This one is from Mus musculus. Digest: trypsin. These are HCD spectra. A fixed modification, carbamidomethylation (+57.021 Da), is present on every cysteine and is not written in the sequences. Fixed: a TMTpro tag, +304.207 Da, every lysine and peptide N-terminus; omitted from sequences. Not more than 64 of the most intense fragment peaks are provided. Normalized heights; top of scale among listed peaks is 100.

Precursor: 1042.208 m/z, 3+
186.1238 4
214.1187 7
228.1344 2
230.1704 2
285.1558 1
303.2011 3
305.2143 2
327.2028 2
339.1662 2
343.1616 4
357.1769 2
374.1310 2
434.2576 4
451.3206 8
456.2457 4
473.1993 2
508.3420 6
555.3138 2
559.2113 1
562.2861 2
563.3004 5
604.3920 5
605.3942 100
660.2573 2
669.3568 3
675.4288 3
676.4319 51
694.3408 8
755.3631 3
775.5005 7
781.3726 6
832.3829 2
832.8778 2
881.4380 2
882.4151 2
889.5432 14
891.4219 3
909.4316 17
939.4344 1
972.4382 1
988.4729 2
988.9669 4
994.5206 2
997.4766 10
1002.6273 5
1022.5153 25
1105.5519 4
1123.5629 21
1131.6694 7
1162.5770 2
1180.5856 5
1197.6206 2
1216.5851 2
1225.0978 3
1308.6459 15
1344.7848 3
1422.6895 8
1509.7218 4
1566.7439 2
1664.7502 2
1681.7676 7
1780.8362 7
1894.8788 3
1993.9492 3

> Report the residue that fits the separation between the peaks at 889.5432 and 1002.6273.
For a gap of 113.0841, the match is leucine or isoleucine (L/I), with residue mass 113.0841.

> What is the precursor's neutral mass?
Subtract 1.00728 from the m/z and multiply the result by 3: 3123.602 Da.

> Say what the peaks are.
451.3206,y1 +K
508.3420,y2 +G
605.3942,y3 +P
303.2011,y3++
676.4319,y4 +A
775.5005,y5 +V
889.5432,y6 +N
1002.6273,y7 +I
1131.6694,y8 +E
1344.7848,y10 +NV
434.2576,b1 +E
563.3004,b2 +E
694.3408,b3 +M
781.3726,b4 +S
909.4316,b5 +Q
1022.5153,b6 +L
1123.5629,b7 +T
1180.5856,b8 +G
1308.6459,b9 +Q
1422.6895,b10 +N
1509.7218,b11 +S
1566.7439,b12 +G
1681.7676,b13 +D
1780.8362,b14 +V
1894.8788,b15 +N
1993.9492,b16 +V
891.4219,b5-H2O
1105.5519,b7-H2O
1162.5770,b8-H2O
1664.7502,b13-NH3
881.4380,a5
994.5206,a6
186.1238,internal VN-CO
214.1187,internal VN
228.1344,internal IN
285.1558,internal NVA
327.2028,internal INV
339.1662,internal EIN-H2O
343.1616,internal NVE
357.1769,internal EIN
374.1310,internal NSGD
456.2457,internal NVEI
305.2143,intact tag

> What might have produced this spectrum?
EEMSQLTGQNSGDVNVEINVAPGK (99%)

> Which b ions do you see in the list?
b1, b2, b3, b4, b5, b6, b7, b8, b9, b10, b11, b12, b13, b14, b15 and b16.

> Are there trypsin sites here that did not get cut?
Zero.